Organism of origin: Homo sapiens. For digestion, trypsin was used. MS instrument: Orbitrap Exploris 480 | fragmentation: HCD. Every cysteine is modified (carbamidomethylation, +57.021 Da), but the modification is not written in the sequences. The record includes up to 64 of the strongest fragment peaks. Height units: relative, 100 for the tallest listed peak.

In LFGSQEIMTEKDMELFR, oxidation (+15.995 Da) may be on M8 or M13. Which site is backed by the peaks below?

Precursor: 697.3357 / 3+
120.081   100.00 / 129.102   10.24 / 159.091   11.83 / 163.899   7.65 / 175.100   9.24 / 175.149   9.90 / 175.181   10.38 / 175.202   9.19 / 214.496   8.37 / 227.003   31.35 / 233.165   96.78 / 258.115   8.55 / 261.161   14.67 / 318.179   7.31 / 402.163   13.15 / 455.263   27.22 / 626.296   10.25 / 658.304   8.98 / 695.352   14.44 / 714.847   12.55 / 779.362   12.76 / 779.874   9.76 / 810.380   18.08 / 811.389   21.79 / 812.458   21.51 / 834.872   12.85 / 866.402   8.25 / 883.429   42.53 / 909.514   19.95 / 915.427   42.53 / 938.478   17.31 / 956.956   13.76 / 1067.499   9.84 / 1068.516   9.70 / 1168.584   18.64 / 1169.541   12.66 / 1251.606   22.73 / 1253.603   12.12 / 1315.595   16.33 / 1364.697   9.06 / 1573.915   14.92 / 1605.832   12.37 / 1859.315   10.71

The site turns out to be M8: LFGSQEIM(ox)TEKDMELFR. A fit to y6 at 810.380, y7 at 938.478 and y9 at 1168.584 is obtained with M8 and not with M13.

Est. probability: 99%
Annotation: 695.352 is y5, 810.380 is y6, 938.478 is y7, 1067.499 is y8, 1168.584 is y9, 1315.595 is y10, 658.304 is y10^2, 714.847 is y11^2, 779.362 is y12^2, 915.427 is y15^2, 261.161 is b2, 318.179 is b3, 1251.606 is y10-CH4SO, 834.872 is y13-NH3^2, 883.429 is y15-CH4SO^2, 233.165 is a2, 402.163 is GSQE internal, 120.081 is imm(F)